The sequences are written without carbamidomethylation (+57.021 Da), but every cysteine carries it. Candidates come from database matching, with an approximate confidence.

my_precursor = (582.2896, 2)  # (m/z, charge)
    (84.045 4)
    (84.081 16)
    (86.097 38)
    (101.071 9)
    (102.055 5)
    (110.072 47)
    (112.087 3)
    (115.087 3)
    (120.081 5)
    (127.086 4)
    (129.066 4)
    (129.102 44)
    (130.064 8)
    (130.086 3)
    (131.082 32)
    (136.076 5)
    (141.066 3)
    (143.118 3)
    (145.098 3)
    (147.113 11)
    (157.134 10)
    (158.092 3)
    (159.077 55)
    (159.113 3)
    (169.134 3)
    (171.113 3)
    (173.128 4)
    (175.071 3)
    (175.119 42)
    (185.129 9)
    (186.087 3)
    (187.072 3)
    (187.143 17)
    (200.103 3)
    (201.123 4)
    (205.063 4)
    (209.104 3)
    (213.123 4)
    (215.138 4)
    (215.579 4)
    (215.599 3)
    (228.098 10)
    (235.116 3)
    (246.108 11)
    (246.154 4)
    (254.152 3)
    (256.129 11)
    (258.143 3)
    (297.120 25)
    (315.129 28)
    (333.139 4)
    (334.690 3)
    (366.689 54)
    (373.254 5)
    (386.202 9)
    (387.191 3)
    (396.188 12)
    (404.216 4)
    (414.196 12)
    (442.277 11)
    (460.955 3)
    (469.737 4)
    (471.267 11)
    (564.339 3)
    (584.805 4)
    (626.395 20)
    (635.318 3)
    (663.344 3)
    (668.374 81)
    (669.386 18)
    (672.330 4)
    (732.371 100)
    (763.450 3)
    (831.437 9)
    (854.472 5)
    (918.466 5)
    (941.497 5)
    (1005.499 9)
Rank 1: SASSVPM(ox)DVVR - near certain, 99%
Elemental formula: C47H82N14O18S
Calculated mass: 1162.5652 Da
Intensity explained: 51%
Backbone bonds with an ion: 7 of 10
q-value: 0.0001
Organism: Frankia alni
What each peak is:
- y1, 175.12
- y3, 373.25
- y5, 635.32
- y6, 732.37
- y6^2, 366.69
- y7, 831.44
- y8, 918.47
- y9, 1005.50
- b2, 159.08
- b3, 246.11
- b4, 333.14
- y1-17, 158.09
- y6-64, 668.37
- y6-64^2, 334.69
- y8-64, 854.47
- y9-64, 941.50
- b2-18, 141.07
- b3-18, 228.10
- b4-18, 315.13
- b5-18, 414.20
- a2, 131.08
- internal SS, 175.07
- Imm-R-17, 112.09

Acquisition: The sample is from Frankia alni ACN14a. Experimental condition: strain: ACN14a. Proteolysis was carried out with trypsin. For these measurements the instrument was Q Exactive.